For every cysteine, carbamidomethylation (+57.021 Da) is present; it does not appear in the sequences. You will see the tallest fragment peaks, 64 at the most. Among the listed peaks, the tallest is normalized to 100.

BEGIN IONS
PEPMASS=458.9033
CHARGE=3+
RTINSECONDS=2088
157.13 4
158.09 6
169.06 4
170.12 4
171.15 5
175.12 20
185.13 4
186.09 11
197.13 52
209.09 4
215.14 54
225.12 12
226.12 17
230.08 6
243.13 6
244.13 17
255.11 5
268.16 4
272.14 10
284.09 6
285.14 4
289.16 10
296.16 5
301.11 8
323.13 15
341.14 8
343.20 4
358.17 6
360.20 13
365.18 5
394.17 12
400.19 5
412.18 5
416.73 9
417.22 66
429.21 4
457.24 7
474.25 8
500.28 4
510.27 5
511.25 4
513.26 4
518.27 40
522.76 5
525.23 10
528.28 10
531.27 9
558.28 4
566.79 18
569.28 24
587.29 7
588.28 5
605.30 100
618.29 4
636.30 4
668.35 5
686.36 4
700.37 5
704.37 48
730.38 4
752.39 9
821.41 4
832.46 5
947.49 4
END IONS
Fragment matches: 175.12 -> y1, 289.16 -> y2, 360.20 -> y3, 417.22 -> y4, 518.27 -> y5, 605.30 -> y6, 704.37 -> y7, 832.46 -> y8, 416.73 -> y8²⁺, 947.49 -> y9, 474.25 -> y9²⁺, 531.27 -> y10²⁺, 566.79 -> y11²⁺, 243.13 -> b2, 158.09 -> y1-NH3, 272.14 -> y2-NH3, 400.19 -> y4-NH3, 587.29 -> y6-H2O, 588.28 -> y6-NH3, 686.36 -> y7-H2O, 522.76 -> y10-NH3²⁺, 558.28 -> y11-NH3²⁺, 225.12 -> b2-H2O, 296.16 -> b3-H2O, 525.23 -> b5-H2O, 752.39 -> b7-H2O, 215.14 -> a2, 157.13 -> LA-CO internal, 185.13 -> LA internal, 186.09 -> AN internal, 230.08 -> ND internal, 244.13 -> DK internal, 301.11 -> AND internal, 358.17 -> NDK internal, 429.21 -> ANDK internal, 457.24 -> NDKV internal
Leading candidate: ELANDKVSTGANR (confident, 99%)
Modified residues: none | Chemical formula: C55H95N19O22 | Calculated monoisotopic mass: 1373.6899 Da | Precursor error: -1.3 ppm | Explained intensity: 71% | Backbone bonds with an ion: 11 of 12 | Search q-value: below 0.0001 | Observed mass: 1373.688 Da | Stretches of unproven order: E1-L2

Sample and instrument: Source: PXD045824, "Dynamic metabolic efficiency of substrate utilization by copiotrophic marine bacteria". The study's record names Alteromonas macleodii and Ruegeria pomeroyi DSS-3. Sample conditions: strain: DSS-3; material: cells; medium: glucose + acetate. Enzyme: trypsin. The instrument was Orbitrap Fusion.